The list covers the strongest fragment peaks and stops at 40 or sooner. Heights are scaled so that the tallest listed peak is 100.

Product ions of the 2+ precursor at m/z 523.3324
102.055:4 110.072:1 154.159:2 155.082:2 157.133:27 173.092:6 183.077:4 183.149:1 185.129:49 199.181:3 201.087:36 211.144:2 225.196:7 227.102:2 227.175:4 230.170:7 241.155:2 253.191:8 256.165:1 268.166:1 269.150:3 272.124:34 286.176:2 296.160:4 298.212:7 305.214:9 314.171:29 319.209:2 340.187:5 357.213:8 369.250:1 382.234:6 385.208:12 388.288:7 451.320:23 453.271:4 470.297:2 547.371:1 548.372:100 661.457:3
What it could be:
1. ELAALPK[+304.2071] (more likely than not)
2. EALALPK[+304.2071] (less likely)
Two adjacent residues could be the other way round.
Measured neutral mass: 1044.650 Da
Ion assignments for the first candidate:
| m/z | ion |
|---|---|
| 102.055 | a1 |
| 157.133 | LA-CO internal |
| 183.149 | LP-CO internal |
| 185.129 | LA internal |
| 211.144 | LP internal |
| 256.165 | LAA internal |
| 286.176 | a3 |
| 296.160 | b3-H2O |
| 305.214 | intact tag |
| 314.171 | b3 |
| 357.213 | a4 |
| 369.250 | LAAL internal |
| 385.208 | b4 |
| 451.320 | y1 |
| 548.372 | y2 |
| 661.457 | y3 |

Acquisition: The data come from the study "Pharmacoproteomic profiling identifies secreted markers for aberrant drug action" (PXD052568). Organism of origin: Homo sapiens. The study profiled the effects of 46 drugs and 8 tool compounds with different levels of liver-injury concern on the secretome of HepaRG hepatocyte-like cells, using TMT-based proteomics. Intracellular thermal proteome profiling was used to link dysregulated mechanisms to extracellular markers. Conditions of this sample: strain: HepaRG. enzyme=trypsin.